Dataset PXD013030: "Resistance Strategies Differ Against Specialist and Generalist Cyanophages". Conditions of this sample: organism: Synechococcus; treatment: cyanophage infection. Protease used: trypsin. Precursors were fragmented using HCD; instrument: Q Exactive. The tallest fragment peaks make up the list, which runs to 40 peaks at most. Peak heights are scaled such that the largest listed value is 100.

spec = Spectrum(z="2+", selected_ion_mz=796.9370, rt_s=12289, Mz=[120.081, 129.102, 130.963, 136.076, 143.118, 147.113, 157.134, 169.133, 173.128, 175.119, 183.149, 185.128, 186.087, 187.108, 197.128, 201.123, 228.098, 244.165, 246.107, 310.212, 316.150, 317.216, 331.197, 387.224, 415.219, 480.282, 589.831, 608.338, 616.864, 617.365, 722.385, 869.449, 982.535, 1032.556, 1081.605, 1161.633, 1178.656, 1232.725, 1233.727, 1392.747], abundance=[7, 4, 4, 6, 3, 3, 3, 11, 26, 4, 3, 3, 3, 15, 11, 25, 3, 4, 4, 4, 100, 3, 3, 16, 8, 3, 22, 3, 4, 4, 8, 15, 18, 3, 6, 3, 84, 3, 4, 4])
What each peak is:
147.11 y1
317.22 y3
480.28 y4
608.34 y5
722.39 y6
869.45 y7
982.54 y8
1081.61 y9
1178.66 y10
589.83 y10²⁺
1392.75 y12
201.12 b2
316.15 b3
415.22 b4
129.10 y1-H2O
1161.63 y10-NH3
173.13 a2
387.22 a4
169.13 internal VP-CO
197.13 internal VP
310.21 internal PVL
120.08 imm. F
136.08 imm. Y
Shortlist:
1. SLDVPVLFNQYGLK - 99%
Formula: C75H117N17O21
Monoisotopic mass: 1591.8610 Da
Mass error: -1.0 ppm
Intensity explained: 85%
Measured neutral mass: 1591.859 Da
Peptide ends: one end was not made by the enzyme